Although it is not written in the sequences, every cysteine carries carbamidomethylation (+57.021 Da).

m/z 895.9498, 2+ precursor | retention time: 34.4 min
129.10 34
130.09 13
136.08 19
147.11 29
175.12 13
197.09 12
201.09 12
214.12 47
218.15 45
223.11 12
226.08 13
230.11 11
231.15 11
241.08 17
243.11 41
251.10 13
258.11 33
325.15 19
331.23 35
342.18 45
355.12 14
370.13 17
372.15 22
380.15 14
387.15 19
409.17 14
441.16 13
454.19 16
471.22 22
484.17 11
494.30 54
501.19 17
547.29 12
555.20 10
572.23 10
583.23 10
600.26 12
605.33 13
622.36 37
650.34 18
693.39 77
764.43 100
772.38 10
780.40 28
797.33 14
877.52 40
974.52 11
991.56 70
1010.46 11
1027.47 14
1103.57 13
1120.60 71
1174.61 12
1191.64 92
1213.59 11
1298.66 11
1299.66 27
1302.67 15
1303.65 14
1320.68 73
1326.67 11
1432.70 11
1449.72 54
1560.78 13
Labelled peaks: y1-H2O = 129.10; y1-NH3 = 130.09; Y immonium = 136.08; y1 = 147.11; b2-NH3 = 197.09; int EA = 201.09; b2 = 214.12; y2 = 218.15; int QE-CO = 230.11; int NQ = 243.11; int QE = 258.11; b3-NH3 = 325.15; y3 = 331.23; b3 = 342.18; int NQE = 372.15; int QEE = 387.15; b4-NH3 = 454.19; b4 = 471.22; y4 = 494.30; int NQEE = 501.19; b5-NH3 = 583.23; b5 = 600.26; y5-NH3 = 605.33; y5 = 622.36; y6 = 693.39; y7 = 764.43; y14-H2O^2 = 780.40; y8 = 877.52; y9 = 991.56; b9 = 1027.47; y10-NH3 = 1103.57; y10 = 1120.60; y11-NH3 = 1174.61; y11 = 1191.64; y12-H2O = 1302.67; y12-NH3 = 1303.65; y12 = 1320.68; y13-NH3 = 1432.70; y13 = 1449.72
Call: VNQEEAENLAAQYLAK (prob. 99%)
Mods: none
Chemical formula: C77H123N21O28
Calculated mass: 1789.8846 Da
Error: +0.2 ppm
Intensity explained: 80%
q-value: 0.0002
Observed mass: 1789.885 Da
Residues whose order the peaks leave open: V1-N2

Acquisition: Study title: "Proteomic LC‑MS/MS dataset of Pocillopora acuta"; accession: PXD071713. Sample: Pocillopora acuta. Recorded for this sample: material: whole larvae (pool of 10); time: stage 4 settler. The peptides result from digestion with trypsin. The mass spectrometer used was Q Exactive HF, with HCD as the fragmentation method.